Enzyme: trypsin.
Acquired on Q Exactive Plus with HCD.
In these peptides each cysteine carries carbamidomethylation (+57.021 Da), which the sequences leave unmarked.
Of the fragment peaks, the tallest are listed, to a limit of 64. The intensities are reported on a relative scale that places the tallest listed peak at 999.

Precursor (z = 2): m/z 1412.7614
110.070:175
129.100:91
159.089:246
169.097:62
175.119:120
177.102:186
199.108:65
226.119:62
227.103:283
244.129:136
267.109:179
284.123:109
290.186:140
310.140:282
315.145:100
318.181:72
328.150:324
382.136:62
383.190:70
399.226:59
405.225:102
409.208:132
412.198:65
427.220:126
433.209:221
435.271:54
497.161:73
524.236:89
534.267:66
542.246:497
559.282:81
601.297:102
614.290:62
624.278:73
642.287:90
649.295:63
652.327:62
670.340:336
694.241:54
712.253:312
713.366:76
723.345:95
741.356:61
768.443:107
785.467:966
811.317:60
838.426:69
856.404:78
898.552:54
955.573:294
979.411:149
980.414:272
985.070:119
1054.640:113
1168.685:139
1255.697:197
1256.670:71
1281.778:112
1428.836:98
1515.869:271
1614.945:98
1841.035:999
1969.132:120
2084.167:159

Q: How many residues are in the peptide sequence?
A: A total of 26 residues.

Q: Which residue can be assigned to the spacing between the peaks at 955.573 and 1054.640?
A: Gap: 99.067 | Match: valine (V) | Residue mass: 99.068

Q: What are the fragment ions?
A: {"y1": 175.119, "y3": 435.271, "y7": 785.467, "y8": 898.552, "y9": 955.573, "y10": 1054.640, "y11": 1168.685, "y12": 1281.778, "y13": 1428.836, "y14": 1515.869, "y15": 1614.945, "y17": 1841.035, "y18": 1969.132, "y18++": 985.070, "y19": 2084.167, "y23++": 1255.697, "b3": 315.145, "b4": 412.198, "b6": 642.287, "b7": 741.356, "y7-NH3": 768.443, "b6-H2O": 624.278, "b7-H2O": 723.345, "a6": 614.290, "a7": 713.366, "int. PE-CO": 199.108, "int. PE": 227.103, "int. DK": 244.129, "int. PET-H2O": 310.140, "int. PET": 328.150, "int. PETV": 427.220, "int. PETVD": 542.246, "int. PETVDK": 670.340, "W immonium": 159.089}

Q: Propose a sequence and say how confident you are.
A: AGWPETVDKPEVSFLNVGIPGPVFIR
ID confidence: very strong

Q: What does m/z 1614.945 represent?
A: The ion at m/z 1614.945 is y15, corresponding to the last 15 residues (VSFLNVGIPGPVFIR), charge 1+.

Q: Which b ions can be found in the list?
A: b3, b4, b6 and b7.

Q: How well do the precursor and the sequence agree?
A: The error is +4.4 ppm, given a calculated m/z of 1412.7553.

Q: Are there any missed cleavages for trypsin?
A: No missed cleavages.